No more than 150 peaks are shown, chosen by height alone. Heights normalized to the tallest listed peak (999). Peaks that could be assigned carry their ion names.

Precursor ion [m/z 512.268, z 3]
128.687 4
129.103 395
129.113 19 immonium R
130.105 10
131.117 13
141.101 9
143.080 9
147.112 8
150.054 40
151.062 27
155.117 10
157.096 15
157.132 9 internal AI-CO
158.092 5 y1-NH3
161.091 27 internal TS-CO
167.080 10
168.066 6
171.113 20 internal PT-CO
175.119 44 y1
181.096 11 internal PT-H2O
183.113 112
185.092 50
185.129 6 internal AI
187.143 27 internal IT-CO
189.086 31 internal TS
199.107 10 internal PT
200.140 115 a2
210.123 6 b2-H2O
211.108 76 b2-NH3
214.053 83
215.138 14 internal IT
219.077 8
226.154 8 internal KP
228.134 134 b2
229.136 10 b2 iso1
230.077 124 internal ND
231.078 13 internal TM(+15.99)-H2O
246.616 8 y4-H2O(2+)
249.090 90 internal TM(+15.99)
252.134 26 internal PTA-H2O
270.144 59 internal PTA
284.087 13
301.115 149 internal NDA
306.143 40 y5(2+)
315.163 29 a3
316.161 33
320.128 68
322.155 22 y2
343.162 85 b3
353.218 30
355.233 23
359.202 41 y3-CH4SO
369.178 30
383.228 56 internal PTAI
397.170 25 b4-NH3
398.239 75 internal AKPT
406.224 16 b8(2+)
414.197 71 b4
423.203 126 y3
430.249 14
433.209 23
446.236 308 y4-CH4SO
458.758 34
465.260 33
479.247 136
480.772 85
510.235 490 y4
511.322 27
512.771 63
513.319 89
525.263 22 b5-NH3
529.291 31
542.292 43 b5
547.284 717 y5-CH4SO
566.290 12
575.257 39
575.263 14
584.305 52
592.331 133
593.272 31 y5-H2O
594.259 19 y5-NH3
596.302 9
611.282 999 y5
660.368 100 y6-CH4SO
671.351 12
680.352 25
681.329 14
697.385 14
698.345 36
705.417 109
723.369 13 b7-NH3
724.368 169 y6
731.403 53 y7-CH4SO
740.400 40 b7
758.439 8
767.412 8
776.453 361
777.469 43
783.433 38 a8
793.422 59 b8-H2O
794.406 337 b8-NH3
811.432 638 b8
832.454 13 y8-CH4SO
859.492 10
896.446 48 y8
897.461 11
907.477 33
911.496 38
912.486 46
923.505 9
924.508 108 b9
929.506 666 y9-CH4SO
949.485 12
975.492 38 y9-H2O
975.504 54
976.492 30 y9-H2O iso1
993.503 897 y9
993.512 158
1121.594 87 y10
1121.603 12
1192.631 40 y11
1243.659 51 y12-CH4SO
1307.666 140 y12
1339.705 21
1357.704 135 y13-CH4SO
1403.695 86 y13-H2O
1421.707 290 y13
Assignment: LNDAKPTAITSTM(+15.99)R [0.99]
Bonds covered: 13 of 13 | Precursor neutral mass: 1533.782 Da | Order taken from the database: none

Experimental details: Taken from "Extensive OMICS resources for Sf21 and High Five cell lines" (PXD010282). The study covers Spodoptera frugiperda and Trichoplusia ni. The sample: strain: High Five; material: cells; extract: tryptic peptides, high pH reversed-phase prefractionated; method: MaxQuant Andromeda peak list, HCD FTMS. Proteolysis: trypsin. Multiply charged fragments may be listed at their singly charged m/z, since the data were charge-deconvoluted.